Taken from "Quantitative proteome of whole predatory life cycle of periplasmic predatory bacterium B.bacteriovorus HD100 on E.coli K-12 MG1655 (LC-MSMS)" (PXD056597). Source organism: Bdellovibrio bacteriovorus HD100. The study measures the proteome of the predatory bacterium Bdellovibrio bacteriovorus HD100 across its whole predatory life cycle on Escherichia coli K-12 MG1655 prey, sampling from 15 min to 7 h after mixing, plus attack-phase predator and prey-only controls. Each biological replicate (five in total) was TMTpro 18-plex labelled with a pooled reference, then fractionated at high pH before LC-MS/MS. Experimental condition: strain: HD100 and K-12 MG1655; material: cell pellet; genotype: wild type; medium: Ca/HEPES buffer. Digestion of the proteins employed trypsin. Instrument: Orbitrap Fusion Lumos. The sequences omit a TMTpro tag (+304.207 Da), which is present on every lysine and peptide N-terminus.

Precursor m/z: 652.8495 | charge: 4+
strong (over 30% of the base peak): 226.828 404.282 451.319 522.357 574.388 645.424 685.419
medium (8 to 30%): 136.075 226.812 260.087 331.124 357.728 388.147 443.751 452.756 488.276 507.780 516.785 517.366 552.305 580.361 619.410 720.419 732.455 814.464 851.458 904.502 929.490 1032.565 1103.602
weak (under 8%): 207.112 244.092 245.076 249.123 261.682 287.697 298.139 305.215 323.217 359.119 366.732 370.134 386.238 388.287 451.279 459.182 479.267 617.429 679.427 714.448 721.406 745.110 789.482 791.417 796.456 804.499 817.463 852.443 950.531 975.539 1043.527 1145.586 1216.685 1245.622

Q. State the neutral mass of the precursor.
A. The calculation (m/z − 1.00728) × 4 returns 2607.369 Da.

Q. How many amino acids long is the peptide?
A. 20 amino acid residues.

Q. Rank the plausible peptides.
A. VLGASGDAGAIFTTNDEYAK (99%)

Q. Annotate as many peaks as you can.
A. Y immonium (136.08) | internal-GDA (244.09) | internal-DE (245.08) | internal-FT (249.12) | internal-SGD (260.09) | y2 2+ (261.68) | tag ion (305.22) | internal-TND (331.12) | internal-NDE (359.12) | b1 (404.28) | y1 (451.32) | b2 (517.37) | y2 (522.36) | b3 (574.39) | a4 (617.43) | b4 (645.42) | y3 (685.42) | b5-H2O (714.45) | b5 (732.46) | b6 (789.48) | y4-H2O (796.46) | y4 (814.46) | b7 (904.50) | y5 (929.49) | b8 (975.54) | b9 (1032.57) | y6 (1043.53) | b10 (1103.60) | b11 (1216.69) | y8 (1245.62)

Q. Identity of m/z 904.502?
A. The ion b7 accounts for m/z 904.502: the first 7 residues (VLGASGD), charge 1+.

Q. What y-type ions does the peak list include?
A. y1, y2, y3, y4, y5, y6 and y8.

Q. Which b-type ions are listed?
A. b1, b2, b3, b4, b5, b6, b7, b8, b9, b10 and b11.

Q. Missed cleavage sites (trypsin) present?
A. There are none.